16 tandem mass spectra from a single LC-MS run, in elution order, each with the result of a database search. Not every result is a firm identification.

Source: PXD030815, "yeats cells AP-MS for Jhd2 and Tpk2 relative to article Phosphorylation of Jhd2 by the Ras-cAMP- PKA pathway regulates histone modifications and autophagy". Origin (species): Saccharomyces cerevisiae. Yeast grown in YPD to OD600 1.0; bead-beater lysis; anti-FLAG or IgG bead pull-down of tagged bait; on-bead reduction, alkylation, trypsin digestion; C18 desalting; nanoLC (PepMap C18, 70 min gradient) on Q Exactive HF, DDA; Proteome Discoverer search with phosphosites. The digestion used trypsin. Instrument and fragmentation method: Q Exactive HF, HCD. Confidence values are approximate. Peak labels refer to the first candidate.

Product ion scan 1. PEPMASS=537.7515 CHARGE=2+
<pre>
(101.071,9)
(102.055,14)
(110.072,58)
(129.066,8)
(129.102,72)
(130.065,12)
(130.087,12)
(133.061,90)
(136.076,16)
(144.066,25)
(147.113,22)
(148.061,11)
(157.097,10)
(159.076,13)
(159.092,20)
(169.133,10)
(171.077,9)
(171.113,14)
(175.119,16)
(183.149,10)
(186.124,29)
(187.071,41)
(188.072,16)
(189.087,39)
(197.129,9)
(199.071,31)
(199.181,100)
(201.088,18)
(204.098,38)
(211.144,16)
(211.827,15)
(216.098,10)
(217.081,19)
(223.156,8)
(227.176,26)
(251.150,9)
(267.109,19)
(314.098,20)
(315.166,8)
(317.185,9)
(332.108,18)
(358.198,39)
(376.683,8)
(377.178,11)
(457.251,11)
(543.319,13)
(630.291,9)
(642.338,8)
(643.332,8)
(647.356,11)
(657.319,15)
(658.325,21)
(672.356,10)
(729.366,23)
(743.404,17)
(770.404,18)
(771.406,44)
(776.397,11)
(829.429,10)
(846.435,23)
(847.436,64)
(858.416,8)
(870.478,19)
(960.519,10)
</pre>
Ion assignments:
148.061 → y_1
358.198 → y_3
543.319 → y_5
672.356 → y_6
743.404 → y_7
858.416 → y_8
217.081 → b_2
332.108 → b_3
199.071 → b_2-H2O
314.098 → b_3-H2O
189.087 → a_2
102.055 → imm E
Proposed sequence: DTDAEGKPLE, 99%
PTMs: none; Error: +0.7 ppm; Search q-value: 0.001; From protein: Elongation factor 2 (EFT1, P32324); Protein positions: 261-270

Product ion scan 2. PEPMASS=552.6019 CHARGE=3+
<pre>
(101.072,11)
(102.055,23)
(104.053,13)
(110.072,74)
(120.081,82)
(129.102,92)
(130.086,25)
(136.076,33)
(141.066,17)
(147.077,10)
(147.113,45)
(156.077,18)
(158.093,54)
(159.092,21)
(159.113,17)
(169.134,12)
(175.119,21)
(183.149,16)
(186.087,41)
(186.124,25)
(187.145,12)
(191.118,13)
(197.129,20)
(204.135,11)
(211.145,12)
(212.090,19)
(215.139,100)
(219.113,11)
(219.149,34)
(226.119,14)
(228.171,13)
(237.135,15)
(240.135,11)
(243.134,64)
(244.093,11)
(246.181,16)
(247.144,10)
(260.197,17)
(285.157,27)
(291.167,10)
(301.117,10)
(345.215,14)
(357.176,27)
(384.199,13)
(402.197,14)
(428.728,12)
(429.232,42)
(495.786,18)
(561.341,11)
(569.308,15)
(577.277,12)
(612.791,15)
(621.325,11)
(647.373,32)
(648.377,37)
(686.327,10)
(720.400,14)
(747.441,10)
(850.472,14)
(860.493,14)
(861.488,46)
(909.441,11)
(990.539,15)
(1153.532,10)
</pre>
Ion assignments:
260.197 → y_2
569.308 → y_5
1153.532 → y_10
577.277 → y_10++
686.327 → y_12++
186.087 → b_2
285.157 → b_3
612.791 → b_11++
158.093 → a_2
301.117 → GEN internal
102.055 → imm E
110.072 → imm H
120.081 → imm F
Proposed sequence: NAVFAGENFHHGDKL, 75%

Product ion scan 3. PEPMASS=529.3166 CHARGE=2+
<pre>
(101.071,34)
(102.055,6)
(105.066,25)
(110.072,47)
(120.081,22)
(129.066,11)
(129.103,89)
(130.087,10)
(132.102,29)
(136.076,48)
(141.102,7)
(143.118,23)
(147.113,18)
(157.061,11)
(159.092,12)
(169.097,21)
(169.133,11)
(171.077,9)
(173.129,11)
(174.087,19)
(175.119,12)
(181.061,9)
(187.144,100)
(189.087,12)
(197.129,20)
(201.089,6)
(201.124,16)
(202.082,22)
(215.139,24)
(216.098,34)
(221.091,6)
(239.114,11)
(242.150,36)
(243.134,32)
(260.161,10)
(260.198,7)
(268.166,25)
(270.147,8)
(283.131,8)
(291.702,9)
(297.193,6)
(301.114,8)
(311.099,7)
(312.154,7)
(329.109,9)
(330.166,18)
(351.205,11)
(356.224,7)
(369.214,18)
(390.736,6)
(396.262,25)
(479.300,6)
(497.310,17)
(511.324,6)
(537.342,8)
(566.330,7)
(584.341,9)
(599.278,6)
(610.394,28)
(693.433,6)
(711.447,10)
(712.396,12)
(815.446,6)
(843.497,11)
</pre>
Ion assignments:
132.102 → y_1
260.161 → y_2
843.497 → y_8
215.139 → b_2
511.324 → b_5
610.394 → b_6
711.447 → b_7
356.224 → b_7++
242.150 → y_2-H2O
243.134 → y_2-NH3
330.166 → y_3-NH3
197.129 → b_2-H2O
693.433 → b_7-H2O
390.736 → b_8-H2O++
187.144 → a_2
268.166 → PAV internal
297.193 → KPA internal
369.214 → PAVT internal
396.262 → KPAV internal
101.071 → imm Q
Proposed sequence: TIKPAVTSQL, 99%
PTMs: none; Error: +0.7 ppm; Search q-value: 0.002; From protein: Aspartate aminotransferase, cytoplasmic (AAT2, P23542); Protein positions: 279-288

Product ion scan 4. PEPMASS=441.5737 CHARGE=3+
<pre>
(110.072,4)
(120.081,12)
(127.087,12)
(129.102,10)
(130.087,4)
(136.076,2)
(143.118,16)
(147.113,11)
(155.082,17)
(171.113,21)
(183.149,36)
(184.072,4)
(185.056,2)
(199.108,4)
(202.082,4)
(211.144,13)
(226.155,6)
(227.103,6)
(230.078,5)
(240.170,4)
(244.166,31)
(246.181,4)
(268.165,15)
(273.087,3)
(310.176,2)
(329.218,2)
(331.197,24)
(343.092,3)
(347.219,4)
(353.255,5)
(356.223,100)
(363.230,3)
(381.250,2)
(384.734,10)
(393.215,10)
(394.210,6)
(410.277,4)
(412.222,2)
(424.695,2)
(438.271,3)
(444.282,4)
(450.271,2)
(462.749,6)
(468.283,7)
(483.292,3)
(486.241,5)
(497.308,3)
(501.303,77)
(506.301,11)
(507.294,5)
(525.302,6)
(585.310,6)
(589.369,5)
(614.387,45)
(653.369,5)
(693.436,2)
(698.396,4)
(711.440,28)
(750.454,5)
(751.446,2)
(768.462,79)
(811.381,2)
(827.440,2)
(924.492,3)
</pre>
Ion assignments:
486.241 → y_4
585.310 → y_5
698.396 → y_6
827.440 → y_7
462.749 → y_8++
171.113 → b_2
924.492 → b_9
143.118 → a_2
110.072 → imm H
Proposed sequence: LGLDPEIVSHSR, 90%
PTMs: none; Error: +0.2 ppm; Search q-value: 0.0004; From protein: Elongation factor 3A (YEF3, P16521); Protein positions: 882-893

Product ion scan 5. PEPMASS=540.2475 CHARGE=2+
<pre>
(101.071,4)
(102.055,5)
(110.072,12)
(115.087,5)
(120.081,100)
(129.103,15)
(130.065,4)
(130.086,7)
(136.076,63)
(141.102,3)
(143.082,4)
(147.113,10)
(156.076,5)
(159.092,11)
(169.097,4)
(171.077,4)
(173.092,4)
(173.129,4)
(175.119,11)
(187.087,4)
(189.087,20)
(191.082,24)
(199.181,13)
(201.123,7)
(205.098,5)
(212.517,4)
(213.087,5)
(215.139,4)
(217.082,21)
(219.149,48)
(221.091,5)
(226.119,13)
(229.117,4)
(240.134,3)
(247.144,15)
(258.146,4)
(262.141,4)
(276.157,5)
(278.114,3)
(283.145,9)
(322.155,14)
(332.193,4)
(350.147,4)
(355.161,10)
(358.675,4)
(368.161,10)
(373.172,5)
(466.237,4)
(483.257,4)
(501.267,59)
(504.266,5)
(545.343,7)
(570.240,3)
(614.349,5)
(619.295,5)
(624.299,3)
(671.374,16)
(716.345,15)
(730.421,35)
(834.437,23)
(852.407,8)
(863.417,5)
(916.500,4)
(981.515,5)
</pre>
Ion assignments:
147.113 → y_1
262.141 → y_2
504.266 → y_4
619.295 → y_5
716.345 → y_6
358.675 → y_6++
863.417 → y_7
217.082 → b_2
129.103 → y_1-H2O
130.086 → y_1-NH3
373.172 → y_3-H2O
189.087 → a_2
570.240 → PDLED internal
102.055 → imm E
120.081 → imm F
Proposed sequence: SEFPDLEDK, 95%
PTMs: none; Error: -1.3 ppm; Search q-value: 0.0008; From protein: Protein transport protein SEC31 (SEC31, P38968); Protein positions: 650-658

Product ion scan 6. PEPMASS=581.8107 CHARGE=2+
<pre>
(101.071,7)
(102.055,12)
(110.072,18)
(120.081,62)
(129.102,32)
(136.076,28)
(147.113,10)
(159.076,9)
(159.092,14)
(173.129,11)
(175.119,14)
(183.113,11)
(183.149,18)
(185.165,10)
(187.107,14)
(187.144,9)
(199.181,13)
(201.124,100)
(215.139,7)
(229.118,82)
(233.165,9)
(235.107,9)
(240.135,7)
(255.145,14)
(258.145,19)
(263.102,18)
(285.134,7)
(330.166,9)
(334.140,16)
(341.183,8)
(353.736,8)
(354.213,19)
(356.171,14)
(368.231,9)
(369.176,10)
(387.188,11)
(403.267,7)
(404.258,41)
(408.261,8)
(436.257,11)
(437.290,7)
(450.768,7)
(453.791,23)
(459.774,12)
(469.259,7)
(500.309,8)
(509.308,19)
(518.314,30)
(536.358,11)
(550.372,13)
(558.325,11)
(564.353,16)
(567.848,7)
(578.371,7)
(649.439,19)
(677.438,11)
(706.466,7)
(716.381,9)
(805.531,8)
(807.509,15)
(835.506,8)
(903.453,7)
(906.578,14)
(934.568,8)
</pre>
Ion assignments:
147.113 → y_1
558.325 → y_5
263.102 → b_2
334.140 → b_3
129.102 → y_1-H2O
235.107 → a_2
120.081 → imm F
Proposed sequence: FDALGTPLSNK, 75%

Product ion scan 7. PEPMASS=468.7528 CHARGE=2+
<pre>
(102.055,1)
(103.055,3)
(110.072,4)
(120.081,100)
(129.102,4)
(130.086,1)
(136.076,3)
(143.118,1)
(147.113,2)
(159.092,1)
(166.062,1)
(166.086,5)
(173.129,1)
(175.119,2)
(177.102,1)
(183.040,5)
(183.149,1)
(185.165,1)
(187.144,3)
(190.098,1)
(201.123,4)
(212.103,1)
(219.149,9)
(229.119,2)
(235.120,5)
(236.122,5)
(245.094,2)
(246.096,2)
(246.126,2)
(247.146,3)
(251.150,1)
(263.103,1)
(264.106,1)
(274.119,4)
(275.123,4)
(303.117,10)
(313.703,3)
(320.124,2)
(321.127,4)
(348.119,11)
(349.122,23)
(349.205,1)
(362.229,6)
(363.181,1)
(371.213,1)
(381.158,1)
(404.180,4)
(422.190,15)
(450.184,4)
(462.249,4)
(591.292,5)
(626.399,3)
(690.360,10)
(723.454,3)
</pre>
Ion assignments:
175.119 → y_1
363.181 → y_3
462.249 → y_4
591.292 → y_5
690.360 → y_6
247.146 → b_2
219.149 → a_2
201.123 → VE-CO internal
229.119 → VE internal
102.055 → imm E
120.081 → imm F
Proposed sequence: FVVEVMGR, 70%

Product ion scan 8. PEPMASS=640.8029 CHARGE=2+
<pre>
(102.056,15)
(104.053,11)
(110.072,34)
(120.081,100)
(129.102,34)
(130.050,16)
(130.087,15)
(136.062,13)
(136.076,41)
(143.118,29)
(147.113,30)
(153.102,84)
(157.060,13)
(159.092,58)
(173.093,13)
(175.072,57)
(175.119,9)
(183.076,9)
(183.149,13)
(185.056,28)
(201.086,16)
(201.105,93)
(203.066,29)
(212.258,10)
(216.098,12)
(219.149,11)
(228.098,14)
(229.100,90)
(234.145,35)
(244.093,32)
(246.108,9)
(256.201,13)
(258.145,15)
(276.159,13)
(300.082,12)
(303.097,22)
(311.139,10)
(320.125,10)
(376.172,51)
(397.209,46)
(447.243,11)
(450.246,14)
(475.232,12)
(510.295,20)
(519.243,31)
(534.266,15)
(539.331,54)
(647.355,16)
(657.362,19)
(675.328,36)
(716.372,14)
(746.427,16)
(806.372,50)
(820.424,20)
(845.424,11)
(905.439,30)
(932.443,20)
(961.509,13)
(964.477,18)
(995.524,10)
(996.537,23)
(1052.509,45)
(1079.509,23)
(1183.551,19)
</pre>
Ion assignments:
147.113 → y_1
276.159 → y_2
519.243 → y_4
675.328 → y_6
806.372 → y_7
905.439 → y_8
1052.509 → y_9
1183.551 → y_10
229.100 → b_2
376.172 → b_3
475.232 → b_4
129.102 → y_1-H2O
130.087 → y_1-NH3
258.145 → y_2-H2O
201.105 → a_2
447.243 → a_4
102.056 → imm E
104.053 → imm M
120.081 → imm F
Proposed sequence: PMFVMGVNEEK, 99%
PTMs: none; Error: -2.2 ppm; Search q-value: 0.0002

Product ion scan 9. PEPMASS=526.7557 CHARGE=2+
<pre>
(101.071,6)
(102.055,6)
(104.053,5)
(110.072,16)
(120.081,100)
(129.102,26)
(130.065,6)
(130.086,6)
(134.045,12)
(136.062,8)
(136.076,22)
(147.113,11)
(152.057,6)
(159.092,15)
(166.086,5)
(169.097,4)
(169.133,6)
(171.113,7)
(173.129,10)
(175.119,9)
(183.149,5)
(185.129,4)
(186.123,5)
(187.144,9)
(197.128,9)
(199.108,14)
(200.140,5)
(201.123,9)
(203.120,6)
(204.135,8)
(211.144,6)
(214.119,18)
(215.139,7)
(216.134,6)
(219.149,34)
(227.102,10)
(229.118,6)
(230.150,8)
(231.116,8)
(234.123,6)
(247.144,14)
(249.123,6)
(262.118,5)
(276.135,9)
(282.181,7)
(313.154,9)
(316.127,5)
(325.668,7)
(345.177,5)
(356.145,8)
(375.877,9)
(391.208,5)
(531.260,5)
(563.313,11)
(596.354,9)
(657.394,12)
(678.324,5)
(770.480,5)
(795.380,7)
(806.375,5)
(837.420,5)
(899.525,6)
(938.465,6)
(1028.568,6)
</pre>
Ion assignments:
134.045 → y_1
216.134 → b_2
345.177 → b_3
531.260 → b_4
678.324 → b_5
806.375 → b_6
229.118 → y_2-H2O
199.108 → b_2-NH3
101.071 → imm Q
102.055 → imm E
120.081 → imm F
159.092 → imm W
Proposed sequence: SKEWFQLD, 80%

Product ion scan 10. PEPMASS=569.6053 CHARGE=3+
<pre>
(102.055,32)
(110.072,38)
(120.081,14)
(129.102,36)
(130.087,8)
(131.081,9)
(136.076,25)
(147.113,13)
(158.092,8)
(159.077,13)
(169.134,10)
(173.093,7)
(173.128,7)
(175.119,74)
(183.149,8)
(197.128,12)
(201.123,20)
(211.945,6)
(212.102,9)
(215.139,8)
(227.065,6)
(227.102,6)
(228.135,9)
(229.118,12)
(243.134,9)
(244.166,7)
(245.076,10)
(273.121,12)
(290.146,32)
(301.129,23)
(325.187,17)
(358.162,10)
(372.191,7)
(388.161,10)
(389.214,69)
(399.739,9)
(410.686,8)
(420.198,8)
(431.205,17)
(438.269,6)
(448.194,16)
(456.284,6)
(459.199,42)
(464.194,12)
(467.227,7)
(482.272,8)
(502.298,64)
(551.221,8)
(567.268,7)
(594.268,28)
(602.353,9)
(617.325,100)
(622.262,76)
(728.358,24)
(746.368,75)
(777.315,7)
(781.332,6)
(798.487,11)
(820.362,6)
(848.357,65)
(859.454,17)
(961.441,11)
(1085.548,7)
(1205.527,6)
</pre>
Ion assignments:
175.119 → y_1
290.146 → y_2
389.214 → y_3
502.298 → y_4
617.325 → y_5
746.368 → y_6
859.454 → y_7
1085.548 → y_9
159.077 → b_2
459.199 → b_4
622.262 → b_5
848.357 → b_7
961.441 → b_8
158.092 → y_1-NH3
273.121 → y_2-NH3
372.191 → y_3-NH3
728.358 → y_6-H2O
131.081 → a_2
431.205 → a_4
594.268 → a_5
820.362 → a_7
201.123 → DL-CO internal
215.139 → EI-CO internal
227.065 → ED-H2O internal
227.102 → PE internal
229.118 → DL internal
243.134 → EI internal
245.076 → ED internal
301.129 → YH internal
358.162 → IED internal
388.161 → SYH internal
464.194 → YHY internal
551.221 → SYHY internal
102.055 → imm E
110.072 → imm H
136.076 → imm Y
Proposed sequence: ASYHYPEIEDLVDR, 99%
PTMs: none; Error: -0.4 ppm; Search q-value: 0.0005; From protein: Large ribosomal subunit protein uL10 (RPP0, P05317); Protein positions: 253-266

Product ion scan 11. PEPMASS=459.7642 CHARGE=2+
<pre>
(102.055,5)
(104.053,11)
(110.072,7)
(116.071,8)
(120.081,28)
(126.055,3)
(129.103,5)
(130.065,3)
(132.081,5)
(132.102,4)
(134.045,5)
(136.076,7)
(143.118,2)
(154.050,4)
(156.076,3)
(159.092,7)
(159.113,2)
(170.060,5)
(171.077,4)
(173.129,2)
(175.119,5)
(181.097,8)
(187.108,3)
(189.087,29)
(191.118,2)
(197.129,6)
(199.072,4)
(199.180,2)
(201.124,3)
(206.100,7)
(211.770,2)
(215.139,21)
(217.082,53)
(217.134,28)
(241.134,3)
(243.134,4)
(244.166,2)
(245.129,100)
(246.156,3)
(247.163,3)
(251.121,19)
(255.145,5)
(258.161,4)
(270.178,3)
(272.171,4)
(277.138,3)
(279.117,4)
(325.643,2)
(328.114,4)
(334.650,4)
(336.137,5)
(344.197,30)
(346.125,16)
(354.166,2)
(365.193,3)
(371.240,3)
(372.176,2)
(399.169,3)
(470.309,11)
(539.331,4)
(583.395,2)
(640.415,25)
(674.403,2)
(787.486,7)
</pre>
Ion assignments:
175.119 → y_1
272.171 → y_2
371.240 → y_3
470.309 → y_4
583.395 → y_5
640.415 → y_6
787.486 → y_7
279.117 → b_2
336.137 → b_3
255.145 → y_2-NH3
251.121 → a_2
104.053 → imm M
120.081 → imm F
Proposed sequence: MFGIVVPR, 99%
PTMs: none; Error: -2.0 ppm; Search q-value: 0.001; From protein: Ribosome-associated molecular chaperone SSB1 (SSB1, P11484); Protein positions: 413-420

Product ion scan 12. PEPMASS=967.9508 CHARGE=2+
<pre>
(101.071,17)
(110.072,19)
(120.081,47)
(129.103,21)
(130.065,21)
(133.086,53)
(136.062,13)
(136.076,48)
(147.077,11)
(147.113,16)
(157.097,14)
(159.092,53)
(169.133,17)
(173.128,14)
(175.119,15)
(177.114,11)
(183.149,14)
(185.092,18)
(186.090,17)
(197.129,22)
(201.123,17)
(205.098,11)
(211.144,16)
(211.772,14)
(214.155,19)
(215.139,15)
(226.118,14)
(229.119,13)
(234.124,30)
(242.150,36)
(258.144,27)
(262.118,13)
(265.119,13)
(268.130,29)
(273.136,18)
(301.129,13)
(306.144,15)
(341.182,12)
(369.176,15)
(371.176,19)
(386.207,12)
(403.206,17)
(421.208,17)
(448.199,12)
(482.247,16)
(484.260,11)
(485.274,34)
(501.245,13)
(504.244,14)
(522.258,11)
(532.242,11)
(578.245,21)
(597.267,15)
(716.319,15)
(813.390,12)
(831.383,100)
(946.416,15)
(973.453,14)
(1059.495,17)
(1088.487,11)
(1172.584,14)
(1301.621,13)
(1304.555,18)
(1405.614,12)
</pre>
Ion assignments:
147.113 → y_1
482.247 → y_4
597.267 → y_5
831.383 → y_7
946.416 → y_8
1059.495 → y_9
1172.584 → y_10
1301.621 → y_11
186.090 → b_2
129.103 → y_1-H2O
716.319 → y_6-H2O
578.245 → PSTYE internal
110.072 → imm H
120.081 → imm F
136.076 → imm Y
Proposed sequence: ANPSTYEILDPHDFGMK, 99%
PTMs: none; Error: -0.5 ppm; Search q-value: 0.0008

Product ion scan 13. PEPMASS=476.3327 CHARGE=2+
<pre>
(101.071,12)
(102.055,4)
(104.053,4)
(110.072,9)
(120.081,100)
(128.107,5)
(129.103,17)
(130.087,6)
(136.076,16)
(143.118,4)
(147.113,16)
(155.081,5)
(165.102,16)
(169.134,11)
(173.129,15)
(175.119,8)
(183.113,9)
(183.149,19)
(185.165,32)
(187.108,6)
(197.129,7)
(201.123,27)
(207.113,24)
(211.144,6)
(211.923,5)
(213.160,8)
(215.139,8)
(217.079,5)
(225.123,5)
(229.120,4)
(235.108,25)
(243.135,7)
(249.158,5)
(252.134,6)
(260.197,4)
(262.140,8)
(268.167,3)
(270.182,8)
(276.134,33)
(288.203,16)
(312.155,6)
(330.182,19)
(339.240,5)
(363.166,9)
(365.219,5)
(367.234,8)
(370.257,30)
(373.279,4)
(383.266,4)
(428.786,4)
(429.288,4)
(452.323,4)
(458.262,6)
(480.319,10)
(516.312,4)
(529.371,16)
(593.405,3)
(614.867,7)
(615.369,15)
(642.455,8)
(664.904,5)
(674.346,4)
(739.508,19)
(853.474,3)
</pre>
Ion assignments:
147.113 → y_1
260.197 → y_2
373.279 → y_3
529.371 → y_5
642.455 → y_6
739.508 → y_7
370.257 → y_7++
213.160 → b_2
480.319 → b_5
129.103 → y_1-H2O
130.087 → y_1-NH3
185.165 → a_2
452.323 → a_5
268.167 → PIG internal
270.182 → IGV internal
367.234 → PIGV internal
383.266 → IGVL internal
593.405 → PIGVLI internal
Proposed sequence: VIPIGVLIK, 99%
PTMs: none; Error: -2.1 ppm; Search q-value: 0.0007; From protein: 6,7-dimethyl-8-ribityllumazine synthase (RIB4, P50861); Protein positions: 85-93

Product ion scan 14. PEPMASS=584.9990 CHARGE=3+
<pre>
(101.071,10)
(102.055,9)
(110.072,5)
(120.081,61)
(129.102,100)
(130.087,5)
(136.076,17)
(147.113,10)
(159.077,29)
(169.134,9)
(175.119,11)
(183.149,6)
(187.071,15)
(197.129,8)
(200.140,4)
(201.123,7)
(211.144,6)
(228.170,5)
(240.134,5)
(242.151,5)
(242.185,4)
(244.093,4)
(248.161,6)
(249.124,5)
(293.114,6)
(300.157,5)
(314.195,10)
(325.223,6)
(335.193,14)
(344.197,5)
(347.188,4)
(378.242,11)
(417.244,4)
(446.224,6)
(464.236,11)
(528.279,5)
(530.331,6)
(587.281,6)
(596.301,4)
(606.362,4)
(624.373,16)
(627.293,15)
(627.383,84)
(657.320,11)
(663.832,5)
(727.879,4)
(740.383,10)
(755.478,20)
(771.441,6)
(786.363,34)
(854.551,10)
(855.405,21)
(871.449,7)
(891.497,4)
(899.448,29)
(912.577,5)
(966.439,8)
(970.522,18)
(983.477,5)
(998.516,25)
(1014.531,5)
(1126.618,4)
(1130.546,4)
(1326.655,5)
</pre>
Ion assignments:
175.119 → y_1
417.244 → y_3
530.331 → y_4
627.383 → y_5
314.195 → y_5++
755.478 → y_6
378.242 → y_6++
854.551 → y_7
528.279 → b_4
657.320 → b_5
786.363 → b_6
899.448 → b_7
998.516 → b_8
1126.618 → b_9
871.449 → a_7
970.522 → a_8
325.223 → VKP internal
102.055 → imm E
Proposed sequence: REELEELVKPLLER, 99%
PTMs: none; Error: -1.7 ppm; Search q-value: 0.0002; From protein: Heat shock protein homolog SSE1 (SSE1, P32589); Protein positions: 303-316

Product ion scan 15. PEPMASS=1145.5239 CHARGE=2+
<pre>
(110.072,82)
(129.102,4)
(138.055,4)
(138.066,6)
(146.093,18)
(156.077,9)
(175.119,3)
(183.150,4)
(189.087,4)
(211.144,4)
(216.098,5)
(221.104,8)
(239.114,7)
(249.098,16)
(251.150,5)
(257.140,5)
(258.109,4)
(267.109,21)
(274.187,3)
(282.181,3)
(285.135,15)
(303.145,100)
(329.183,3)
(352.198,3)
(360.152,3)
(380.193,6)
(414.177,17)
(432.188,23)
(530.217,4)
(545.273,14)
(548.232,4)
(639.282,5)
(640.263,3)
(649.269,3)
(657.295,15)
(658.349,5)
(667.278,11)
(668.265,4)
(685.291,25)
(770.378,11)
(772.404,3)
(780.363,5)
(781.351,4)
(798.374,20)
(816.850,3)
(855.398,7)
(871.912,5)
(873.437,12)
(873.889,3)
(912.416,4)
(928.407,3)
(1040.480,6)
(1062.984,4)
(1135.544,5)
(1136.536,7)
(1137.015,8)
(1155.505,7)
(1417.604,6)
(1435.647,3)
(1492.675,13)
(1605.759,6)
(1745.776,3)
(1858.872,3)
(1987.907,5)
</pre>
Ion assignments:
303.145 → y_2
432.188 → y_3
545.273 → y_4
772.404 → y_6
1135.544 → y_9
1435.647 → y_12
1492.675 → y_13
1605.759 → y_14
871.912 → y_15++
189.087 → b_2
548.232 → b_6
685.291 → b_7
798.374 → b_8
855.398 → b_9
912.416 → b_10
1040.480 → b_11
1155.505 → b_12
1417.604 → b_14
816.850 → b_16++
1745.776 → b_17
1858.872 → b_18
1987.907 → b_19
1062.984 → b_20++
285.135 → y_2-H2O
414.177 → y_3-H2O
258.109 → b_3-H2O
530.217 → b_6-H2O
667.278 → b_7-H2O
668.265 → b_7-NH3
780.363 → b_8-H2O
781.351 → b_8-NH3
657.295 → a_7
770.378 → a_8
1137.015 → parent-NH3++
216.098 → NT internal
221.104 → TH-H2O internal
239.114 → TH internal
249.098 → EH-H2O internal
251.150 → HL internal
267.109 → EH internal
329.183 → TNL internal
352.198 → THL internal
360.152 → TSGN internal
380.193 → LEH internal
110.072 → imm H
Proposed sequence: STSGNTHLGGQDFDTNLLEHF, 99%
PTMs: none; Error: +1.5 ppm; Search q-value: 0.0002

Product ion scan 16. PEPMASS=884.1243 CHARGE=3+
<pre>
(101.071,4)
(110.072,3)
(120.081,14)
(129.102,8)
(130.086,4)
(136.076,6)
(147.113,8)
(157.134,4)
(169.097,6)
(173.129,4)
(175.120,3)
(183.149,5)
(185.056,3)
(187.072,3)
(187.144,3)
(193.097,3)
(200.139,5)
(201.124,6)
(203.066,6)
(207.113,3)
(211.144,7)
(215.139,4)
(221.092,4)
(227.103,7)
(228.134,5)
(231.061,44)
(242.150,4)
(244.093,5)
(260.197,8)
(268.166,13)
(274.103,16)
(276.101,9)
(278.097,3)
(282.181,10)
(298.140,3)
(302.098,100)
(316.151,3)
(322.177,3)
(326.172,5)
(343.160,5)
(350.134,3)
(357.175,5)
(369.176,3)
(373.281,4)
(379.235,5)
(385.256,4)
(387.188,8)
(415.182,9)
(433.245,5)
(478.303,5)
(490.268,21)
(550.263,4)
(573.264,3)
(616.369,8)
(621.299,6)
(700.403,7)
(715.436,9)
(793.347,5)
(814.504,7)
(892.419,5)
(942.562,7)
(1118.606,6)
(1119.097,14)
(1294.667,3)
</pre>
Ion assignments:
147.113 → y_1
260.197 → y_2
373.281 → y_3
187.144 → y_3++
616.369 → y_5
715.436 → y_6
814.504 → y_7
942.562 → y_8
231.061 → b_2
302.098 → b_3
415.182 → b_4
129.102 → y_1-H2O
130.086 → y_1-NH3
203.066 → a_2
274.103 → a_3
387.188 → a_4
183.149 → IP-CO internal
187.072 → DA internal
200.139 → QV-CO internal
211.144 → IP internal
215.139 → TL internal
227.103 → PE internal
228.134 → QV internal
242.150 → LQ internal
244.093 → NE internal
282.181 → AIP internal
298.140 → EVS-H2O internal
316.151 → EVS internal
326.172 → PEV internal
343.160 → VNE internal
357.175 → NEL internal
550.263 → PEVSH internal
621.299 → PEVSHA internal
101.071 → imm Q
110.072 → imm H
Proposed sequence: DDAIPEVSHAGDVSTTLQVVNELLK, 90%
PTMs: none; Error: +0.5 ppm; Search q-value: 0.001; From protein: Elongation factor 3A (YEF3, P16521); Protein positions: 326-350